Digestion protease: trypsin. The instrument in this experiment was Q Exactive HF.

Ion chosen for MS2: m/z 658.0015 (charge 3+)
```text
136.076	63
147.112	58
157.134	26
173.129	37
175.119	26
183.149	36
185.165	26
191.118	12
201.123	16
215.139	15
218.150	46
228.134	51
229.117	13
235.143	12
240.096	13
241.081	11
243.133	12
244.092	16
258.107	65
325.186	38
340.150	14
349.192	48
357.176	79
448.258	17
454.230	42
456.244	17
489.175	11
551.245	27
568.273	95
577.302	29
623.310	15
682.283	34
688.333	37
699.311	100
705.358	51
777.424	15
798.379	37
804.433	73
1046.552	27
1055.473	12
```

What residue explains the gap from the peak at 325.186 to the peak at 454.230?
The spacing of 129.044 matches glutamate (E), whose residue mass is 129.043.

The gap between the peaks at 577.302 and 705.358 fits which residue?
For a gap of 128.056, the match is glutamine (Q), with residue mass 128.059.

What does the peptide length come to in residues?
It contains 17 residues.

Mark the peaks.
147.112 -> y1, 218.150 -> y2, 349.192 -> y3, 448.258 -> y4, 577.302 -> y5, 705.358 -> y6, 804.433 -> y7, 1046.552 -> y9, 325.186 -> b3, 454.230 -> b4, 568.273 -> b5, 699.311 -> b6, 798.379 -> b7, 1055.473 -> b9, 201.123 -> y2-NH3, 688.333 -> y6-NH3, 551.245 -> b5-NH3, 682.283 -> b6-NH3, 183.149 -> a2, 215.139 -> internal EI-CO, 228.134 -> internal IN, 229.117 -> internal EV, 240.096 -> internal QE-H2O, 243.133 -> internal EI, 244.092 -> internal NE, 258.107 -> internal QE, 357.176 -> internal INE, 456.244 -> internal VQEV, 489.175 -> internal NENM

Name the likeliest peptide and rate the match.
PINENMVQEIVQEVMAK, 99%

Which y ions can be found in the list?
y1, y2, y3, y4, y5, y6, y7 and y9.

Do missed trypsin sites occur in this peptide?
Missed sites: 0.